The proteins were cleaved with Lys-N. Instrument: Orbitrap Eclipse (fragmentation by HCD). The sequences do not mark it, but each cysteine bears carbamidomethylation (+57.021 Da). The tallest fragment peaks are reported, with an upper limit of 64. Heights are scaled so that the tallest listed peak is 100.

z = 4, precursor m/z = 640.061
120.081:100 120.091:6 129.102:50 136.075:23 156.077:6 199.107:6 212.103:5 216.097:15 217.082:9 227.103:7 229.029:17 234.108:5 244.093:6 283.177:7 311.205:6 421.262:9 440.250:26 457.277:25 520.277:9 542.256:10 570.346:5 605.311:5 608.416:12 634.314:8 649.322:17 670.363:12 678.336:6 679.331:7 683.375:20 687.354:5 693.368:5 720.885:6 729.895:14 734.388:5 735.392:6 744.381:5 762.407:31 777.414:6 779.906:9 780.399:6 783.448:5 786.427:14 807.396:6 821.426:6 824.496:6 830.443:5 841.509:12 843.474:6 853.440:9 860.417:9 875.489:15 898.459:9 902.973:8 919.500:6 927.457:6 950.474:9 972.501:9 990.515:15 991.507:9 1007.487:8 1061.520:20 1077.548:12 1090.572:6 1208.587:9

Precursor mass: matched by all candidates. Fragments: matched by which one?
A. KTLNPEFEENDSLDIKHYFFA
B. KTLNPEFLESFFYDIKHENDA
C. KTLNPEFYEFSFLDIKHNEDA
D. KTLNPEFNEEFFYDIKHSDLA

KTLNPEFNEEFFYDIKHSDLA, choice D. A count of matched b and y ions gives 4 for A, 3 for B, 3 for C and 10 for D.

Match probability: 99%
What each peak is: y5 542.256, y6 670.363, y7 783.448, y8 898.459, y9 1061.520, y10 1208.587, y11++ 678.336, b4 457.277, b6 683.375, b7 830.443, b4-NH3 440.250, b8-NH3 927.457, immonium F 120.081, immonium Y 136.075
Likely interfering peptide: KEVYELLDSPGKVLLQS [z=3] - y2 234.108, b4 520.277, b5 649.322, b6 762.407, y8 841.509, b7 875.489, b8 990.515, b9 1077.548